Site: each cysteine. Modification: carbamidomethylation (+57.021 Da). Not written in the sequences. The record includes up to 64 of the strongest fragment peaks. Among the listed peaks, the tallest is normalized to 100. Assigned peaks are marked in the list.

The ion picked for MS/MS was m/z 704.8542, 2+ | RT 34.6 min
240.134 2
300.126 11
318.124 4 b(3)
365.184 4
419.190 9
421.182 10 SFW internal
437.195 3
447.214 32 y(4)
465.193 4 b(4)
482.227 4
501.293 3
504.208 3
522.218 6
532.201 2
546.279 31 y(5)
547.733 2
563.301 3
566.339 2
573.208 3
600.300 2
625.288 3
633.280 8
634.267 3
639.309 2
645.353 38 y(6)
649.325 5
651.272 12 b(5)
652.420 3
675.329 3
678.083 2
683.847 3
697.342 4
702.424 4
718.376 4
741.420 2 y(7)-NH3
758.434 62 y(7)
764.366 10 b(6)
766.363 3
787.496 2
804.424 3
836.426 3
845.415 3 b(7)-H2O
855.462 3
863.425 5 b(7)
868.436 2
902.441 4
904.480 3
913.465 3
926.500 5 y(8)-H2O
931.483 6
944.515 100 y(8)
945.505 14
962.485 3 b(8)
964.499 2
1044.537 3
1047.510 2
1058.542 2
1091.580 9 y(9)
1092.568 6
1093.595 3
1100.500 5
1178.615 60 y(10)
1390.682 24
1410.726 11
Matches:
  TESFWLVVGDQK (99%)
Formula: C65H97N15O20
Monoisotopic mass: 1407.7034 Da
Error: -6.8 ppm
Explained intensity: 65%
Bonds covered: 7 of 11
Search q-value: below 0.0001
From protein: Sec63-domain-containing protein (PDIGIT_LOCUS2232, A0A9W4U6D7)
Taxon: Periconia digitata
Order not fixed by the main ion series: T1-E2, G9-K12

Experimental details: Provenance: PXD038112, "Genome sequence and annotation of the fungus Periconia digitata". Organism of origin: Periconia digitata. Recorded for this sample: strain: Y3 (CNCM I-4278); material: mycelium. The proteins underwent trypsin digestion. Instrument used: timsTOF Pro.